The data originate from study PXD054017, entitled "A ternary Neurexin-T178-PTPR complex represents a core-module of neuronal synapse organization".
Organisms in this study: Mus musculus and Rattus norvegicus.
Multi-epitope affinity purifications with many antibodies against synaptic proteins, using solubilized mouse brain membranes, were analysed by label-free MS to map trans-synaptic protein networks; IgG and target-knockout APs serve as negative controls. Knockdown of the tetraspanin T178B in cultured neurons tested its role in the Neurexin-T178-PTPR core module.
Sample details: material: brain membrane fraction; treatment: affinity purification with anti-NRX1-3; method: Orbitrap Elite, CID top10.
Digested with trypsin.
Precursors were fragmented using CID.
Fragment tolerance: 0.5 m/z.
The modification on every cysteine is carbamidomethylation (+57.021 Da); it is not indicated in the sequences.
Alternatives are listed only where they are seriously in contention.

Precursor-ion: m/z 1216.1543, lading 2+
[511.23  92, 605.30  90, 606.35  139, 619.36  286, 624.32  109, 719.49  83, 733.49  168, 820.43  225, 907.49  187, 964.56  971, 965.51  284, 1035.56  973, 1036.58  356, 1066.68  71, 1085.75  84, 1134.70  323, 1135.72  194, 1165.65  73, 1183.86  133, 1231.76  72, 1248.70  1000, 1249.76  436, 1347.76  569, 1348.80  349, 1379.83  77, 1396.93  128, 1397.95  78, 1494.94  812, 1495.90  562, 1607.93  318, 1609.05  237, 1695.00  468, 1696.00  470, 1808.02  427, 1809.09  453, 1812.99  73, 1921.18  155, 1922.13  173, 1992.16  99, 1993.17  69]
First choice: GPN(+0.98)GLAILSLFVNVAGSSNPFLSR - good, 90%
Mods: deamidation on N3; Molecular formula: C110H175N29O33; Precursor mass error: +1.4 ppm; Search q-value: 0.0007; Observed mass: 2430.294 Da
Labelled peaks: 1248.70 [y12], 1035.56 [y10], 964.56 [y9], 1494.94 [y14], 1347.76 [y13], 1495.90 [y14 iso1], 1696.00 [y16 iso1], 1695.00 [y16], 1809.09 [y17 iso1], 1249.76 [y12 iso1], 1808.02 [y17], 1036.58 [y10 iso1], 1348.80 [y13 iso1], 1134.70 [y11], 1607.93 [y15], 619.36 [y5], 965.51 [y9 iso1], 1609.05 [y15 iso1], 820.43 [y7], 1135.72 [y11 iso1], 907.49 [y8], 1922.13 [y18 iso1], 733.49 [y6], 1921.18 [y18], 606.35 [b7-H2O], 1183.86 [b12], 1396.93 [b14], 624.32 [b7], 1992.16 [y19], 511.23 [b6], 719.49 [b8-H2O], 1397.95 [b14 iso1], 1379.83 [b14-NH3], 1812.99 [b19], 1165.65 [b12-H2O], 1231.76 [y12-NH3], 1066.68 [b11-H2O], 1993.17 [y19 iso1]